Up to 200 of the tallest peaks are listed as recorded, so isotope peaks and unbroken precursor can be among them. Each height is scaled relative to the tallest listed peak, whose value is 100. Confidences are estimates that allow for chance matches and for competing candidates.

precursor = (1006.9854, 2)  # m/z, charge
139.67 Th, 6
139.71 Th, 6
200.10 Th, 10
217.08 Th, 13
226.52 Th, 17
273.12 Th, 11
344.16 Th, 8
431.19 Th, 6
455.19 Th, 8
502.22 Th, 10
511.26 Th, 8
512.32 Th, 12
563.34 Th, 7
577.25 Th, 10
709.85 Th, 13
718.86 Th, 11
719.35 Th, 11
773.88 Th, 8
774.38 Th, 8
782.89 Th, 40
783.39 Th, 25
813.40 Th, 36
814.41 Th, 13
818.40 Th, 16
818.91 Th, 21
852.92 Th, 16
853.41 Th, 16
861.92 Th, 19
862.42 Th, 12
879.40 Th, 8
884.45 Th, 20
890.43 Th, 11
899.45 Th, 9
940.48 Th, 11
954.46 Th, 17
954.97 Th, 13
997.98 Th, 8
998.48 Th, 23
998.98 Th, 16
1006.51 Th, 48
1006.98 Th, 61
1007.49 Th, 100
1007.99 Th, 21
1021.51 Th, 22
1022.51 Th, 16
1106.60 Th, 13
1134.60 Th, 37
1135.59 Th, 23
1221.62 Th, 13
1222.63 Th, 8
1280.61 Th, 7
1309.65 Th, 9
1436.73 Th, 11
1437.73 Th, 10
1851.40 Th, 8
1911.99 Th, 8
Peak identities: 577.25 [y6], 879.40 [y9 +SSQ], 512.32 [b4], 813.40 [b7 +GED], 884.45 [b8 +A], 1021.51 [b9 +H], 511.26 [b9++], 1134.60 [b10 +L], 1221.62 [b11 +S], 1436.73 [b13 +SQ], 718.86 [b13++], 782.89 [b14++ +Q], 818.40 [b15++ +A], 861.92 [b16++ +S], 890.43 [b17++ +G], 954.46 [b18++ +Q], 217.08 [y2-NH3], 273.12 [y3-H2O], 431.19 [y5-H2O], 709.85 [b13-H2O++], 773.88 [b14-H2O++], 852.92 [b16-H2O++], 1106.60 [a10], 997.98 [precursor-H2O++], 998.48 [precursor-NH3++], 1006.98 [precursor++], 200.10 [int QA], 344.16 [int SQQ], 783.39 [b14++ isotope], 814.41 [b7 isotope], 818.91 [b15++ isotope], 862.42 [b16++ isotope], 954.97 [b18++ isotope], 998.98 [precursor-NH3++ isotope], 1007.49 [precursor++ isotope], 1007.99 [precursor++ 2nd isotope], 1022.51 [b9 isotope], 1222.63 [b11 isotope], 1437.73 [b13 isotope]
Match: RLLEGEDAHLSSQQASGQS [confident, 99%]
Modifications: none
Formula: C81H133N27O33
Theoretical neutral mass: 2011.9559 Da
Mass error: +0.2 ppm
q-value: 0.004
Protein's organism: Homo sapiens
Neutral mass: 2011.956 Da
Peptide ends: one end was not made by the enzyme
Residues whose order the peaks leave open: R1-E4, G5-D7, S12-Q13

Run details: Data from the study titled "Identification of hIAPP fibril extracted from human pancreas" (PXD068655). Species of origin: Homo sapiens. Fibrils treated with HFIP, SDS-PAGE, band excised; in-gel reduction with DTT, alkylation with iodoacetamide, trypsin digestion, acetonitrile/formic acid extraction, desalting; nanoLC (Vanquish Neo) on Orbitrap Exploris 480, 60 min gradient, label-free. The digest was prepared with trypsin. Fragmentation technique: HCD.